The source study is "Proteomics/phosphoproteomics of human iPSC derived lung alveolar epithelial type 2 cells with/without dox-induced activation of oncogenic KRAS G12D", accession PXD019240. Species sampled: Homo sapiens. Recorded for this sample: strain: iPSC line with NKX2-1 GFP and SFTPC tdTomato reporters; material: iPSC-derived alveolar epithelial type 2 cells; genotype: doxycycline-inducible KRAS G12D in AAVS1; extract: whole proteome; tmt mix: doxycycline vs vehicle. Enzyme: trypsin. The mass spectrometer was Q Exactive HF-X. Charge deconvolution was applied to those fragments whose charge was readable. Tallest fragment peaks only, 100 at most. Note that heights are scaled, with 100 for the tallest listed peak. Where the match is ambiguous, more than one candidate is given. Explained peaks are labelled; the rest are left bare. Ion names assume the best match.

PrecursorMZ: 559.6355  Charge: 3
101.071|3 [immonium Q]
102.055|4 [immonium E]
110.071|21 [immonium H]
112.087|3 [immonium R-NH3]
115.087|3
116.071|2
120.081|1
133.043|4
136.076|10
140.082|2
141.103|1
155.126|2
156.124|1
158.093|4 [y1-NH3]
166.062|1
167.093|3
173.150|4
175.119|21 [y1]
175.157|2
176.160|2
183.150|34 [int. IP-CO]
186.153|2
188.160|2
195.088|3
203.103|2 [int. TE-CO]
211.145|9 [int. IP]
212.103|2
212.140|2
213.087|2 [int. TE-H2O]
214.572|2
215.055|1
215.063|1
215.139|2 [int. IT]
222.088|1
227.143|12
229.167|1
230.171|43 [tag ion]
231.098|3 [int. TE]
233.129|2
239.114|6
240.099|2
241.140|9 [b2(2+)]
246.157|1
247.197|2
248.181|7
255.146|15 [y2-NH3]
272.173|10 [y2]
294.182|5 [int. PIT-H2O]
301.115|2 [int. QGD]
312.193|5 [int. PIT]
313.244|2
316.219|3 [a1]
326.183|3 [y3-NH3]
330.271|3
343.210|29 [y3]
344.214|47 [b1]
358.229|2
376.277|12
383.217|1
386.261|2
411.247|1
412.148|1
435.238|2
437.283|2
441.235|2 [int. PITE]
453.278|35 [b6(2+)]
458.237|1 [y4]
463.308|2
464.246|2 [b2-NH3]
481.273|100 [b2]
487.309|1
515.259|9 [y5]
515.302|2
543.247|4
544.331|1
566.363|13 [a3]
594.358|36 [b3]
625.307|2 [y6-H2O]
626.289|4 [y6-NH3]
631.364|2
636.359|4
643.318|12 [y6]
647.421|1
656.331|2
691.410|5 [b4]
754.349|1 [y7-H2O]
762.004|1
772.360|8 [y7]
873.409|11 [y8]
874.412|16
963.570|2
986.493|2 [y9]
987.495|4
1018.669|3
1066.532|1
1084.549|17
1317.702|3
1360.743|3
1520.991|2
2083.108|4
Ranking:
1. [+229.1629]-NHIPITEQGDAPR | 0.99
Modifications: a TMT 6/10/11-plex tag on the N-terminus; Calculated monoisotopic mass: 1675.8845 Da; Explained intensity: 73%; Protein: Gem-associated protein 6 (GEMIN6, Q8WXD5); Protein's organism: Homo sapiens; Precursor neutral mass: 1675.885 Da